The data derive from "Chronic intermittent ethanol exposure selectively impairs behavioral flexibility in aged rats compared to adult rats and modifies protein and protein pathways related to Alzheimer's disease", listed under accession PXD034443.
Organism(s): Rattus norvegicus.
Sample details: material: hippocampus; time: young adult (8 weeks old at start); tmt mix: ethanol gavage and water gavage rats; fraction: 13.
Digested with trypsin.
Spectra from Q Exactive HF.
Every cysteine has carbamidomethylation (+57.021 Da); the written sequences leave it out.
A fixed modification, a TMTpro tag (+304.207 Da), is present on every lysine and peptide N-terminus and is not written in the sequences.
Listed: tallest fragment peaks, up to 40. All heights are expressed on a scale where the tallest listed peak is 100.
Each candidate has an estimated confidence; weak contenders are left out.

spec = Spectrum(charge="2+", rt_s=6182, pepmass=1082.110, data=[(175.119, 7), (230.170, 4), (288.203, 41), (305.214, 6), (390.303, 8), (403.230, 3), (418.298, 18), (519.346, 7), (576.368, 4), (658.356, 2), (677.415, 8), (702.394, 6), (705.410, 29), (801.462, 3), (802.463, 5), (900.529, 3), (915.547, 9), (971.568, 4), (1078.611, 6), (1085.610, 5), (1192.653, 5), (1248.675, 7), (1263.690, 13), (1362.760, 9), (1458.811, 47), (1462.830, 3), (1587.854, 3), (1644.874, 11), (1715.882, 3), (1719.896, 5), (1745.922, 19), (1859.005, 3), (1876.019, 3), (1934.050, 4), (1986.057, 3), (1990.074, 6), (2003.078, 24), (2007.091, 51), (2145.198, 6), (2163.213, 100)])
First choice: LTGEPLYNAVVWLDLR
Confidence in the match: 0.99
Alternatives: none
Calculated monoisotopic mass: 2162.2060 Da
Matched intensity: 79%
Cleavages seen: 14 of 15
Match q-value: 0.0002
Precursor neutral mass: 2162.205 Da
Residues the ladder does not order: W12-L13
Explained peaks: 175.119 y1, 288.203 y2, 305.214 cleaved tag, 390.303 a1, 403.230 y3, 418.298 b1, 519.346 b2, 576.368 b3, 658.356 int PLYNAV, 677.415 a4, 702.394 y5, 705.410 b4, 801.462 y6, 802.463 b5, 900.529 y7, 915.547 b6, 971.568 y8, 1078.611 b7, 1085.610 y9, 1192.653 b8, 1248.675 y10, 1263.690 b9, 1362.760 b10, 1458.811 y12, 1587.854 y13, 1644.874 y14, 1745.922 y15, 1859.005 b14-NH3, 1876.019 b14, 2163.213 precursor